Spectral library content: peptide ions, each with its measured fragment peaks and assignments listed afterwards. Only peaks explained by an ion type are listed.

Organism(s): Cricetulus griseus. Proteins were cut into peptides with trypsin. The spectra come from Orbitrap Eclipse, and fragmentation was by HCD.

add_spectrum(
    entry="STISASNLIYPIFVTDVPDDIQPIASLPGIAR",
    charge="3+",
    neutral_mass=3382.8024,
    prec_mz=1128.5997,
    peak_mz=[246.154,284.159,328.114,358.210,413.200,416.262,441.195,442.220,457.279,463.214,496.283,497.803,513.314,552.825,553.326,558.325,569.251,626.392,673.356,713.435,756.385,757.373,774.405,781.926,784.468,869.463,870.457,887.485,897.543,994.601,1032.517,1033.539,1050.530,1122.667,1235.724,1562.850,1563.854,1661.899,1776.930,1877.960],
    y=[11,6,20,10,7,4,8,5,8,7,4,4,52,7,8,4,22,8,17,16,13,10,18,10,25,10,11,12,5,100,6,12,9,23,8,87,92,5,7,5],
    label=["y2+","b3-H2O+","int PDD","int PIF","int TDVP","y4+","int PDDI","b5-H2O+","int PIFV","int FVTD","y5-NH3+","y10++","y5+","y11-H2O++","y11-NH3++","int PIFVT","int PDDIQ","y6+","int PIFVTD","y7+","b8-H2O+","b8-NH3+","b8+","y15++","y8+","b9-H2O+","b9-NH3+","b9+","y9+","y10+","b10-H2O+","b10-NH3+","b10+","y11+","y12+","y15+","y15+ isotope","y16+","y17+","y18+"]
)
P(correct): 99%

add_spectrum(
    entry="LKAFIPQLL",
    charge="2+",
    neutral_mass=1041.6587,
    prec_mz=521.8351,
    peak_mz=[120.081,132.102,242.186,245.187,332.196,335.717,339.203,453.266,460.291,470.295,545.384,573.371,670.429,798.487],
    y=[92,41,21,39,25,14,55,17,38,59,16,64,17,100],
    label=["imm. F","y1+","b2+","y2+","int AFI","b6++","int IPQ","y4-NH3+","b4+","y4+","a5+","b5+","b6+","b7+"]
)
P(correct): 98%

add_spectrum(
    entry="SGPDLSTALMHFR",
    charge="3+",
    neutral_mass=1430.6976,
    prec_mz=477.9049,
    peak_mz=[175.118,230.126,242.113,270.107,286.177,295.648,322.189,326.170,352.189,373.208,387.708,429.887,438.233,459.244,481.745,482.246,538.288,585.289,590.285,595.795,635.820,703.368,774.406,875.455,962.484,963.489,1190.591],
    y=[42,34,20,39,8,9,44,27,14,11,14,55,23,82,50,50,28,17,100,37,11,72,51,23,55,55,10],
    label=["y1+","y3++","b3+","int GPD","int TAL","y4++","y2+","int PDL","y5++","int LSTA","y6++","y11+++","y7++","y3+","y8++","y8++ isotope","y9++","int PDLSTA","y4+","y10++","y11-NH3++","y5+","y6+","y7+","y8+","y8+ isotope","y10+"]
)
P(correct): 99%